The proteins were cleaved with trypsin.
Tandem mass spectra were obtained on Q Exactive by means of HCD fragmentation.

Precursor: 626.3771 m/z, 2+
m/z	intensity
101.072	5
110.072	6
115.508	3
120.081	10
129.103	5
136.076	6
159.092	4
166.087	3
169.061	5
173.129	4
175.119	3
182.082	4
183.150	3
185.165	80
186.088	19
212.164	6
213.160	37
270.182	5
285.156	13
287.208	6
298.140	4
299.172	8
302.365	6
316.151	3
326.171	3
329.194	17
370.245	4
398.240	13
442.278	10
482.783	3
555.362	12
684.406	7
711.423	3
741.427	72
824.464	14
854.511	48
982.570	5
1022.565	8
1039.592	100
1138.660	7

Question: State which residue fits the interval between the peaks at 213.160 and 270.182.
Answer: The observed gap, 57.022, agrees with the residue mass of glycine (G), 57.021.

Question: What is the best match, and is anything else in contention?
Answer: IVGQLGQ[Deamidated]ILGPR (prob. 99%)

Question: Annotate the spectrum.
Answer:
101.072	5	immonium Q
110.072	6	unknown
115.508	3	unknown
120.081	10	unknown
129.103	5	unknown
136.076	6	unknown
159.092	4	unknown
166.087	3	unknown
169.061	5	unknown
173.129	4	unknown
175.119	3	y1+
182.082	4	unknown
183.150	3	unknown
185.165	80	a2+
186.088	19	internal GQ
212.164	6	unknown
213.160	37	b2+
270.182	5	b3+
285.156	13	internal VGQ
287.208	6	unknown
298.140	4	unknown
299.172	8	internal GQL
302.365	6	unknown
316.151	3	unknown
326.171	3	unknown
329.194	17	y3+
370.245	4	a4+
398.240	13	b4+
442.278	10	y4+
482.783	3	unknown
555.362	12	y5+
684.406	7	y6+
711.423	3	unknown
741.427	72	y7+
824.464	14	unknown
854.511	48	y8+
982.570	5	y9+
1022.565	8	y10-NH3+
1039.592	100	y10+
1138.660	7	y11+

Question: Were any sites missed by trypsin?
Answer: No missed sites.